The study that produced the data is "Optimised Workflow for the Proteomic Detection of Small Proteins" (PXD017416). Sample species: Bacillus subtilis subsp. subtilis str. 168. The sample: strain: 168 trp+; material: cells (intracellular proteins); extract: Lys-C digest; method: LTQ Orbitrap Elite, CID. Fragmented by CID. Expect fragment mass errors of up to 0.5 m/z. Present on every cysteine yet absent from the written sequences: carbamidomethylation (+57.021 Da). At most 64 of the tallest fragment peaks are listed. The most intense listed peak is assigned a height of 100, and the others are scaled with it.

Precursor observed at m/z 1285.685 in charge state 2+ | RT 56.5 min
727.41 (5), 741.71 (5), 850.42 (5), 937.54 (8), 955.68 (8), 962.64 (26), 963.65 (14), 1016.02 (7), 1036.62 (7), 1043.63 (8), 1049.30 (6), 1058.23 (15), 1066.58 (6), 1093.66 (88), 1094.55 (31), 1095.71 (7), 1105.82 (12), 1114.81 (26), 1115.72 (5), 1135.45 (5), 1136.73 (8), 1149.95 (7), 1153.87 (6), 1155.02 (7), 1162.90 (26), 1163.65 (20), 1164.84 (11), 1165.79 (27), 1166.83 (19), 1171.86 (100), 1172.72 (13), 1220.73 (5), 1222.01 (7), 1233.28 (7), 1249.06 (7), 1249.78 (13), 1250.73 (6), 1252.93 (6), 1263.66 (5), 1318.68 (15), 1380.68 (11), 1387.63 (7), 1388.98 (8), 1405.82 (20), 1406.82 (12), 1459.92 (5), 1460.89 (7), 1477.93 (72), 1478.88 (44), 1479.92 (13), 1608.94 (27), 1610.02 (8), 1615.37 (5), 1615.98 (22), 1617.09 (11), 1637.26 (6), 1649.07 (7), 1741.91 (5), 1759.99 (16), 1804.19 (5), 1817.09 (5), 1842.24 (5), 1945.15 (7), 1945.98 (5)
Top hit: LEELGVHAIMPGASPIGSGQGILNPL
Confidence in the match: 99%
Also possible: nothing close
Elemental formula: C114H188N30O35S
Intensity explained: 70%
Cleavages seen: 12 of 25
Source protein: Thiazole synthase (thiG, O31618)
Residues: 143-168
Neutral mass: 2569.355 Da
Peptide ends: one end was not made by the enzyme
Annotation: b24 2+ = 1171.86, b10 = 1093.66, y16 = 1477.93, y16 13C = 1478.88, b10 13C = 1094.55, y12 = 1165.79, y17 = 1608.94, b23 2+ = 1114.81, b9 = 962.64, b16 = 1615.98, b14 = 1405.82, y12 13C = 1166.83, b18 = 1759.99, b13 = 1318.68, b22 2+ = 1058.23, b9 13C = 963.65, b14 13C = 1406.82, b16 13C = 1617.09, y22 2+ = 1043.63, y17 13C = 1610.02, y10 = 955.68, y10-H2O = 937.54, y16-NH3 = 1460.89, b20 = 1945.15, y13 = 1252.93, b20 13C = 1945.98, b19 = 1817.09, b18-H2O = 1741.91, y16-H2O = 1459.92